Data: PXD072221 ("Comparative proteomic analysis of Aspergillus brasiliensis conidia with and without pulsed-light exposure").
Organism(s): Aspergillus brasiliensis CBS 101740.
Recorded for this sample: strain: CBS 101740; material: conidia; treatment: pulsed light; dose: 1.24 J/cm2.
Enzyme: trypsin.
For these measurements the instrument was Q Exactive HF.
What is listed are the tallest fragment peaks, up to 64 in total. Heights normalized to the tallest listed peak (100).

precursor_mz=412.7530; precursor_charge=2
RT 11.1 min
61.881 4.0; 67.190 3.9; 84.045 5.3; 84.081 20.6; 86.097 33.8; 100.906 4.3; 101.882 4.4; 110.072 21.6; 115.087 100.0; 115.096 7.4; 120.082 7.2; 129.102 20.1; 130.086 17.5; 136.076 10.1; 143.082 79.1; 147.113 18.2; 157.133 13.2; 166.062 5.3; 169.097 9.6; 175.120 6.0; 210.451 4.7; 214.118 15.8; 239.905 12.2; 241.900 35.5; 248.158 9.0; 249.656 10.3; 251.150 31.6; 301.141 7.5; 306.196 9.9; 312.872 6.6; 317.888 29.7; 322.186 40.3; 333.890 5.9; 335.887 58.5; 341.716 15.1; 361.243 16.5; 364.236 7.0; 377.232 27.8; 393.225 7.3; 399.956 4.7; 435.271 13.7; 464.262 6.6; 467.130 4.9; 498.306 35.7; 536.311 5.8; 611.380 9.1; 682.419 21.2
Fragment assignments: y1 at 147.113, y2 at 248.158, y3 at 361.243, y4 at 498.306, y4²⁺ at 249.656, y5 at 611.380, y5²⁺ at 306.196, y6 at 682.419, y6²⁺ at 341.716, y7²⁺ at 377.232, b2 at 143.082, b3 at 214.118, b5 at 464.262, y1-H2O at 129.102, y1-NH3 at 130.086, a2 at 115.087, internal-IH at 251.150, internal-AIH at 322.186, internal-IHL at 364.236, internal-AAIH at 393.225, internal-AIHL at 435.271, imm K-NH3 at 84.081, imm L/I at 86.097, imm H at 110.072
Assignment: AAAIHLTK (99%)
Modifications: none
Mass error: -0.2 ppm
Share of listed intensity explained: 70%
Cleavages seen: 7 of 7
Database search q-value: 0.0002
Source protein: Uncharacterized protein (ASPBRDRAFT_137436, A0A1L9U4Y3)
Protein positions: 196-203
Order taken from the database: none